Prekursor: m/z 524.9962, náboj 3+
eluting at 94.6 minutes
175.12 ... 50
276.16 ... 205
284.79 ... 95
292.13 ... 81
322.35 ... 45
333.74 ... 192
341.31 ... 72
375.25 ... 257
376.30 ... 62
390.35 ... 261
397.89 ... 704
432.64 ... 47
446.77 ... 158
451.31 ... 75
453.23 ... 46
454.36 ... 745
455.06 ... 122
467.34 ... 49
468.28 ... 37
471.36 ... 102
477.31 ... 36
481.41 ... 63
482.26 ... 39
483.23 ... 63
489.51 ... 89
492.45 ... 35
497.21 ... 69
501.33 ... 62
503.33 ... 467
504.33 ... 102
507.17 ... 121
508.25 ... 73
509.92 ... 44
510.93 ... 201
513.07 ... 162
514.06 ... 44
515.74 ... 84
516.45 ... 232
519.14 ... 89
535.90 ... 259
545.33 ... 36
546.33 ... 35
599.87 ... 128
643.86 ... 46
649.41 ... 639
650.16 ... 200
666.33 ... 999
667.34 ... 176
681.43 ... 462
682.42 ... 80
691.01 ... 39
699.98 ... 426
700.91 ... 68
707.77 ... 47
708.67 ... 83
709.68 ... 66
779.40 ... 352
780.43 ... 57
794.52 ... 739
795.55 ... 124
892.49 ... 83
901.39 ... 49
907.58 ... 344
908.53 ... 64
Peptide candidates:
  (tmt)-QLPLLLYQVTR (confidence 99%)
Formula: C71[13C]4H126N17[15N]O18; Precursor error: +4.2 ppm; Matched intensity: 76%; Backbone bonds with an ion: 9 of 10; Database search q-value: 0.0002; Source protein: Probable proline--tRNA ligase, mitochondrial (Pars2, Q8CFI5); Residues: 176-186; Organism: Mus musculus
Peak labels:
ion	m/z
y1	175.12
y2	276.16
y3	375.25
y4	503.33
y5	666.33
y5(2+)	333.74
y6	779.40
y6(2+)	390.35
y7	892.49
y7(2+)	446.77
b2	471.36
b3(2+)	284.79
b4	681.43
b5	794.52
b5(2+)	397.89
b6	907.58
b6(2+)	454.36
b7(2+)	535.90
b9(2+)	649.41
b10(2+)	699.98
b2-H2O	453.23
b10-H2O(2+)	691.01
precursor-H2O(3+)	519.14
y3 13C	376.30
y4 13C	504.33
y5 13C	667.34
b4 13C	682.42
y6 13C	780.43
b5 13C	795.55
b6 13C	908.53

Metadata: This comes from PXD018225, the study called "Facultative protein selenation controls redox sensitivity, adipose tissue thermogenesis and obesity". This one is from Mus musculus. The proteins underwent trypsin digestion. Instrument: LTQ Orbitrap Velos; fragmentation: CID. Low-resolution MS/MS; allow 0.5 m/z on fragment masses.